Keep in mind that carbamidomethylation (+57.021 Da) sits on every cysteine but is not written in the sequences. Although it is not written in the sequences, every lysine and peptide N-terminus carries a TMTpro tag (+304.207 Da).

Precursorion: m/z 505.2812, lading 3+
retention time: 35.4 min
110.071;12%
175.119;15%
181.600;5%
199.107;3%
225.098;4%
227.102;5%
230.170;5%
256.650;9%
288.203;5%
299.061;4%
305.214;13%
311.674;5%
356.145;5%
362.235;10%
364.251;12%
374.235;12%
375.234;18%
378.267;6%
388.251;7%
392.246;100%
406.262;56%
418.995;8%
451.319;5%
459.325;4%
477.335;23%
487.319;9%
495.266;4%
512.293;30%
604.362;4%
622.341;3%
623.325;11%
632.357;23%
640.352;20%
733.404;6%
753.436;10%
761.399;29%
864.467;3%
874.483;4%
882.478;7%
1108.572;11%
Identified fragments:
  110.07 immonium H
  175.12 y1
  199.11 int PE-CO
  225.10 int HS
  227.10 int PE
  256.65 y4²⁺
  288.20 y2
  305.21 tag ion
  311.67 y5-H2O²⁺
  356.15 int PEE
  375.23 y3
  378.27 a1
  406.26 b1
  495.27 y4-NH3
  512.29 y4
  604.36 a3
  622.34 y5-H2O
  623.33 y5-NH3
  632.36 b3
  640.35 y5
  733.40 a4
  753.44 y6
  761.40 b4
  864.47 y7-H2O
  874.48 b5
  882.48 y7
  1108.57 y9
What it could be:
1. TPEELQHSLR (prob. 99%)
Modifications: only the fixed ones | Elemental formula: C59[13C]7H109N17[15N]2O21 | Mass error: -0.2 ppm | Share of listed intensity explained: 61% | Bonds covered: 8 of 9 | Precursor neutral mass: 1512.822 Da

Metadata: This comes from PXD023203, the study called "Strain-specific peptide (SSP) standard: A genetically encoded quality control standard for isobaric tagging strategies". The sample is from Mus musculus. Cleavage enzyme: trypsin. Setup: Orbitrap Eclipse, HCD.